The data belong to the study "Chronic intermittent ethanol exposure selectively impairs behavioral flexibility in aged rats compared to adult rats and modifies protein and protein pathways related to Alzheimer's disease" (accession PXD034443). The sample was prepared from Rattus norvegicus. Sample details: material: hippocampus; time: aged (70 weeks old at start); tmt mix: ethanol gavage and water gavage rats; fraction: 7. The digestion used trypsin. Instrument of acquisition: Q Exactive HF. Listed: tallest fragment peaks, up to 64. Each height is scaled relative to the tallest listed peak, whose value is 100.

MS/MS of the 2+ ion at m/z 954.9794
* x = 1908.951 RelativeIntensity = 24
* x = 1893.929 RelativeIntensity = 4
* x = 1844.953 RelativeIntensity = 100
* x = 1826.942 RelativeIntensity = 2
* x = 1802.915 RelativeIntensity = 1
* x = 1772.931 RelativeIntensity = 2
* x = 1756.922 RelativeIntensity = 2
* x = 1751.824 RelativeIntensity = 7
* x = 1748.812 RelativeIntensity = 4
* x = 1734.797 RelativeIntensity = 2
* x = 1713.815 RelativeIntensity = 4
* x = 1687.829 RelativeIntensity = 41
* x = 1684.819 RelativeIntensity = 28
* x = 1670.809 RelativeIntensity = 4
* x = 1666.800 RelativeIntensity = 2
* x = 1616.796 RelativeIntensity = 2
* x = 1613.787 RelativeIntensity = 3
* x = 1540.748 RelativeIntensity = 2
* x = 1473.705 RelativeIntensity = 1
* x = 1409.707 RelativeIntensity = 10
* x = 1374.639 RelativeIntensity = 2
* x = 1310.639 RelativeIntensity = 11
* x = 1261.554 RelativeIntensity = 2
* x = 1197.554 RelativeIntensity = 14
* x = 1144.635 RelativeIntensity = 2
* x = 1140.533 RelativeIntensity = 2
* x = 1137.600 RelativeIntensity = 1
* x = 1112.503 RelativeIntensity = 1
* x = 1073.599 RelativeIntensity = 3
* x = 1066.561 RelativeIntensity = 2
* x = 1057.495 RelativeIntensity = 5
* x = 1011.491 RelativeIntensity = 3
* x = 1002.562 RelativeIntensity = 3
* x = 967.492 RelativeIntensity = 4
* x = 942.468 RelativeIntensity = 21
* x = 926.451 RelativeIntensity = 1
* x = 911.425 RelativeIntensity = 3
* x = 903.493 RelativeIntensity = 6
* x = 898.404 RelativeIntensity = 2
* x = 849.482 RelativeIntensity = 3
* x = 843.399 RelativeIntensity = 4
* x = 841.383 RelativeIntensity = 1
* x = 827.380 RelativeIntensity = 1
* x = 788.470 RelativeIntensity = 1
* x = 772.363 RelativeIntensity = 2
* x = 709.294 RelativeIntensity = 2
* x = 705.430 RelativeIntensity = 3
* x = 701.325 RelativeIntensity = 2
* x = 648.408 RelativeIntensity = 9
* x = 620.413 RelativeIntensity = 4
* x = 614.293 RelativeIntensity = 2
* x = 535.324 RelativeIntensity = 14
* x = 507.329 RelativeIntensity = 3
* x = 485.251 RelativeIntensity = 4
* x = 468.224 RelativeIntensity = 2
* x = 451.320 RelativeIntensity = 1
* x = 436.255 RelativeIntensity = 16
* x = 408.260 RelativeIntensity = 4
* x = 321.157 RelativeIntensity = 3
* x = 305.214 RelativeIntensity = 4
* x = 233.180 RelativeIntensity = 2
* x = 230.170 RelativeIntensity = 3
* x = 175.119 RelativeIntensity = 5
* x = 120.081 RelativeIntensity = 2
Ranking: {"[+304.2071]-MVIGM[+15.9949]DVAASEFYR": "99%"}
Modified residues: a TMTpro tag on the N-terminus and oxidation on M5
Chemical formula: C78[13C]7H134N18[15N]2O25S2
Precursor error: -0.2 ppm
Bond coverage: 12 of 13
Source protein: Gamma-enolase (Eno2, P07323)
Protein positions: 240-253
Taxon: Rattus norvegicus
Measured neutral mass: 1907.944 Da
Identified fragments: 120.081 is immonium F | 175.119 is y1 | 305.214 is cleaved tag | 321.157 is y2-NH3 | 408.260 is a1 | 436.255 is b1 | 468.224 is y3-NH3 | 485.251 is y3 | 507.329 is a2 | 535.324 is b2 | 614.293 is y4 | 620.413 is a3 | 648.408 is b3 | 701.325 is y5 | 705.430 is b4 | 772.363 is y6 | 788.470 is b5-CH4SO | 843.399 is y7 | 903.493 is b6-CH4SO | 942.468 is y8 | 967.492 is b6 | 1002.562 is b7-CH4SO | 1057.495 is y9 | 1066.561 is b7 | 1073.599 is b8-CH4SO | 1137.600 is b8 | 1140.533 is y10-CH4SO | 1144.635 is b9-CH4SO | 1197.554 is y11-CH4SO | 1261.554 is y11 | 1310.639 is y12-CH4SO | 1374.639 is y12 | 1409.707 is y13-CH4SO | 1473.705 is y13 | 1908.951 is p